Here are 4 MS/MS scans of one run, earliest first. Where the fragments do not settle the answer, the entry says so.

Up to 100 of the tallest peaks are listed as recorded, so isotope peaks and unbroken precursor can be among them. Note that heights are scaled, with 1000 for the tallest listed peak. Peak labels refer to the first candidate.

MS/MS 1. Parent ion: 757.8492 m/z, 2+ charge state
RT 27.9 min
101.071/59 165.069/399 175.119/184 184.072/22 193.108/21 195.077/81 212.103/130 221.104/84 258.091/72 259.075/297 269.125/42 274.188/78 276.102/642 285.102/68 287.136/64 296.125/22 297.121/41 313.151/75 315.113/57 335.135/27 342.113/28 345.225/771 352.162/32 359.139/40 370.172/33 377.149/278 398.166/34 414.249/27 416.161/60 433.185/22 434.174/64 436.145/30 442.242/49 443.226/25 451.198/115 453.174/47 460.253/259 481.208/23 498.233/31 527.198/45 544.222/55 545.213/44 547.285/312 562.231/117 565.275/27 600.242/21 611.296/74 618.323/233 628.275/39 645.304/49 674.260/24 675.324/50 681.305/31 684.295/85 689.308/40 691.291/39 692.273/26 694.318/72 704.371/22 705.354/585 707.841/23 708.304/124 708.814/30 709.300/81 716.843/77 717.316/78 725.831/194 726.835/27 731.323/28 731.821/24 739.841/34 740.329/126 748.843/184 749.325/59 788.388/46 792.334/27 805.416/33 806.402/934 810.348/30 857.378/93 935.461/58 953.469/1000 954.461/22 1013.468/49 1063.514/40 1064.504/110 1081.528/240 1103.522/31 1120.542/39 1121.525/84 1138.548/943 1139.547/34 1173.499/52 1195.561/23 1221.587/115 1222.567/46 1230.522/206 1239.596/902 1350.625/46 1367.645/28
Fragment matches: none made
Suggested sequence: no reliable match
Seems to contain ions of: M[Oxidation]QTGQFTSASNAVR (2+, m/z 757.36): y1 175.119, y2 274.188, b2 276.102, y3 345.225, b3 377.149, b4 434.174, b5 562.231, y7 704.371, b6 709.300, y8 805.416, b7 810.348

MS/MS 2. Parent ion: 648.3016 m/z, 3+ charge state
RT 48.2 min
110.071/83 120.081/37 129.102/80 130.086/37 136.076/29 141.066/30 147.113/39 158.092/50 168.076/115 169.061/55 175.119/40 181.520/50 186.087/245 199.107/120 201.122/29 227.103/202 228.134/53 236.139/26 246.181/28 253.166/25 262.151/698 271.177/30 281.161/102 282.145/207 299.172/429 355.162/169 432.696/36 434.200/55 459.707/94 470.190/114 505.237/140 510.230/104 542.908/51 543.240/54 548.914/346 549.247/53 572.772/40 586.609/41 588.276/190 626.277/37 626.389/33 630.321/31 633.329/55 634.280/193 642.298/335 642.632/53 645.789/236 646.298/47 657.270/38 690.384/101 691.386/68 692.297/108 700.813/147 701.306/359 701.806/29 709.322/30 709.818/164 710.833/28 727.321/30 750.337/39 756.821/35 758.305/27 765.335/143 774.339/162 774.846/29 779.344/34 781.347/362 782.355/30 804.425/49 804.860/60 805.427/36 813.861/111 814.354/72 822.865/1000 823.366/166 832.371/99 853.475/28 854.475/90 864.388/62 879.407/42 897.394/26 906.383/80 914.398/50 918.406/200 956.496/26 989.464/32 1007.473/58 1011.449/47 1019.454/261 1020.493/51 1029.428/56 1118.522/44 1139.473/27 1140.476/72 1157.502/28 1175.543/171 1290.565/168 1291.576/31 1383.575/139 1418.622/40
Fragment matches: none made
Suggested sequence: no peptide assigned

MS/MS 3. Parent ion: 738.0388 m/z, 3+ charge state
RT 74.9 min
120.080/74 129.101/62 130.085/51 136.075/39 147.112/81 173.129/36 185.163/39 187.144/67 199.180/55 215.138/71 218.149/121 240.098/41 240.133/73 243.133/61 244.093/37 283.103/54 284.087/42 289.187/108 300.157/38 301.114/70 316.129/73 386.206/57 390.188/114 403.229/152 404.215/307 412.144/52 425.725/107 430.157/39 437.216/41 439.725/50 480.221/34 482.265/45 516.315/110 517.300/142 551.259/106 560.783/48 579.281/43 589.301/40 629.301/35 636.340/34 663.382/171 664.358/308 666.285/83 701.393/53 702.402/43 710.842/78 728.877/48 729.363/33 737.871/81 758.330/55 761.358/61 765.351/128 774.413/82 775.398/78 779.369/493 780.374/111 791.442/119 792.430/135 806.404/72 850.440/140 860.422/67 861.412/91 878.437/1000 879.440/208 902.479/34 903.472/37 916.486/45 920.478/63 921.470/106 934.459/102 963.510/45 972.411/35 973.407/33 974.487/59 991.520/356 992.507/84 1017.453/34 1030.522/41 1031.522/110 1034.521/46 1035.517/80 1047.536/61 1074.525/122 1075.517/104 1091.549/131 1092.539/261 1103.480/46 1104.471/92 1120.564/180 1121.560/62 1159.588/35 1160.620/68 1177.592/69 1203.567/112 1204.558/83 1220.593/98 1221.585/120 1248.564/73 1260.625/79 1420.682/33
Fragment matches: none made
Suggested sequence: none found
Seems to contain ions of: LGEHNIDVLEGNEQFINAAK (3+, m/z 737.71): y1 147.112, y2 218.149, y3 289.187, b3 300.157, y4 403.229, b4 437.216, y5 516.315, b5 551.259, y6 663.382, b7 779.369, y7 791.442, b8 878.437, y8 920.478, b9 991.520, y9 1034.521, y10 1091.549, b10 1120.564, b11 1177.592, y11 1220.593

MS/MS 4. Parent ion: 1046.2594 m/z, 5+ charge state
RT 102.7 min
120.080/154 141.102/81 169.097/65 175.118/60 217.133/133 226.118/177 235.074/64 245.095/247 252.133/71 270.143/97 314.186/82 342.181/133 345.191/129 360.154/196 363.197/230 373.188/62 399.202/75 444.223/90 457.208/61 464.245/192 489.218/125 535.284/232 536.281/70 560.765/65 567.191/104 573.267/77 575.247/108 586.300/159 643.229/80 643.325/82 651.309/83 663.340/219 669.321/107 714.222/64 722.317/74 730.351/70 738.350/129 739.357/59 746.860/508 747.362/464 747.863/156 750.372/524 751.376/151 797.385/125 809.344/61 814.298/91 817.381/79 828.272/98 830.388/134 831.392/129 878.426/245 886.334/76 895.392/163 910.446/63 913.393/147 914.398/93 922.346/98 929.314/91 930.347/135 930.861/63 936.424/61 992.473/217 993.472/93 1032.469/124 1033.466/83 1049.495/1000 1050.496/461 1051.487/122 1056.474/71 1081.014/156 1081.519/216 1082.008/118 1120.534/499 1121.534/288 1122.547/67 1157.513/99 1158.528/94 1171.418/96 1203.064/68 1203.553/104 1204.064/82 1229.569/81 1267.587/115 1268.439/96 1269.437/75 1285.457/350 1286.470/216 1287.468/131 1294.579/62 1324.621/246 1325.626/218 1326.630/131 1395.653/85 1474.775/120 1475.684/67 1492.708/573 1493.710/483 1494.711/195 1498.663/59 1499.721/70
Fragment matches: none made
Suggested sequence: unknown

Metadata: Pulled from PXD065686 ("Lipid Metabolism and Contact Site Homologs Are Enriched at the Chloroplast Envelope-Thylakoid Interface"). Biological source: Lathyrus oleraceus. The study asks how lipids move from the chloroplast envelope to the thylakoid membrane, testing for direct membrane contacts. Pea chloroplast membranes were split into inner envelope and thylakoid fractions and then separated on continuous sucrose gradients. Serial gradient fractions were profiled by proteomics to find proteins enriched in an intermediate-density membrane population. The sample: material: chloroplast membrane fraction; extract: sucrose gradient membrane fraction, in-gel tryptic digest. Enzyme used for proteolysis: trypsin. The mass spectrometer used for acquisition was Orbitrap Eclipse.